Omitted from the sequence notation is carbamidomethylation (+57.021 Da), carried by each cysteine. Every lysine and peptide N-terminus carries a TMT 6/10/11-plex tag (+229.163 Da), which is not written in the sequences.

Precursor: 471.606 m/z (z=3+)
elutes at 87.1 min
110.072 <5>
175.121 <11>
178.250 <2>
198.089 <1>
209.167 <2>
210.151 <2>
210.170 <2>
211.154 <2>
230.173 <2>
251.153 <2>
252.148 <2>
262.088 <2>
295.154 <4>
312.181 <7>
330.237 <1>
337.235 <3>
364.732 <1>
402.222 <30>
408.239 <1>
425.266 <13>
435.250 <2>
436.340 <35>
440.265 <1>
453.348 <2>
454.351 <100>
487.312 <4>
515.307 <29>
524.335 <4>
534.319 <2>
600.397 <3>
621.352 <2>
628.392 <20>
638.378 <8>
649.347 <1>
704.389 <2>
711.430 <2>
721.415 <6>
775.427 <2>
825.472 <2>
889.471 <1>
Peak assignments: 175.121 is y1 +R; 312.181 is y2 +H; 425.266 is y3 +L; 524.335 is y4 +V; 638.378 is y5 +N; 402.222 is b2 +GD; 515.307 is b3 +L; 628.392 is b4 +L; 775.427 is b5 +M[Oxidation]; 889.471 is b6 +N; 295.154 is y2-NH3; 408.239 is y3-NH3; 621.352 is y5-NH3; 721.415 is y6-CH4SO; 711.430 is b5-CH4SO; 825.472 is b6-CH4SO; 487.312 is a3; 600.397 is a4; 251.153 is internal-LH; 262.088 is internal-M[Oxidation]N; 110.072 is immonium H; 230.173 is whole tag
Shortlist: {"GDLLM[Oxidation]NVLHR": 0.99}
Formula: C58[13C]4H106N17[15N]O17S; Matched intensity: 50%; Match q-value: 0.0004; Source protein: CoA-substrate-specific enzyme activase (Dhaf_2933, B8FYN3); Protein positions: 1150-1159; Protein's organism: Desulfitobacterium hafniense; Measured neutral mass: 1411.796 Da; Cleavage: one end was not made by the enzyme; Residues the ladder does not order: G1-D2

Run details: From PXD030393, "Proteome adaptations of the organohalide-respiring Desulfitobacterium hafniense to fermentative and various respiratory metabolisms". Sample origin: Desulfitobacterium hafniense DCB-2. The protease here was trypsin. The spectra come from Orbitrap Fusion Lumos, and fragmentation was by HCD.